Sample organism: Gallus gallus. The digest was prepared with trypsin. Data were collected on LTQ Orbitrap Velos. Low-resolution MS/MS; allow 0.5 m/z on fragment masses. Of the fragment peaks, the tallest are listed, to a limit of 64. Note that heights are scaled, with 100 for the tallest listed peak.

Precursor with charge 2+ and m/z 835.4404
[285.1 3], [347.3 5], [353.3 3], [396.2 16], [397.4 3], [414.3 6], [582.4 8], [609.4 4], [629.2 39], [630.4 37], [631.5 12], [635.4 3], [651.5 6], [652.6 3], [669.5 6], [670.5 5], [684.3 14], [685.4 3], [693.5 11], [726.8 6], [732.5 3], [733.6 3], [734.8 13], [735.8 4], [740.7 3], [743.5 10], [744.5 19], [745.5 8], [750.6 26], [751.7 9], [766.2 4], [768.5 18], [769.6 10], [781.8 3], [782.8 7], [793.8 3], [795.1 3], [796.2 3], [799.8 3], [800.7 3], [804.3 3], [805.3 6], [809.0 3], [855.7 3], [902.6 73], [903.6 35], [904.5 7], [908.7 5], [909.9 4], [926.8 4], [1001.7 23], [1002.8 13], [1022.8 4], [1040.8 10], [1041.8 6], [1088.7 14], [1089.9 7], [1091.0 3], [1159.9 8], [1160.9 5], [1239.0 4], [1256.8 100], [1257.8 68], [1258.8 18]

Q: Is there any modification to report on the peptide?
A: No, none to report.

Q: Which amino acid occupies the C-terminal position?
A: Lysine, K.

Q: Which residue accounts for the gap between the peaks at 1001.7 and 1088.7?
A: The difference is 87.0, which corresponds to serine (S), residue mass 87.0.

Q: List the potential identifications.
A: ALTQPASVSANPGETVK
Posterior probability: 99%
Runners-up: none found

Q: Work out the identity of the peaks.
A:
347.3: y3
414.3: b4
582.4: b6
629.2: y13²⁺
630.4: y6
631.5: y6+i
651.5: b7-H2O
669.5: b7
743.5: y15²⁺
744.5: y7
745.5: y7+i
750.6: b8-H2O
751.7: b8-H2O+i
768.5: b8
769.6: b8+i
855.7: b9
902.6: y9
903.6: y9+i
908.7: b10-H2O
1001.7: y10
1002.8: y10+i
1022.8: b11-H2O
1040.8: b11
1041.8: b11+i
1088.7: y11
1256.8: y13
1257.8: y13+i

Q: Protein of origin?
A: Ig-like domain-containing protein (A0A8V0ZZH6), residues 52 to 68 (shared; other genes: 1).

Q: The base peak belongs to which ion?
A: Identity of m/z 1256.8: y13 - the last 13 residues (PASVSANPGETVK), charge 1+.

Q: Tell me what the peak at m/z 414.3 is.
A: It is b4 at m/z 414.3: the first 4 residues (ALTQ), charge 1+.

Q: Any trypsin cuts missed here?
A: None.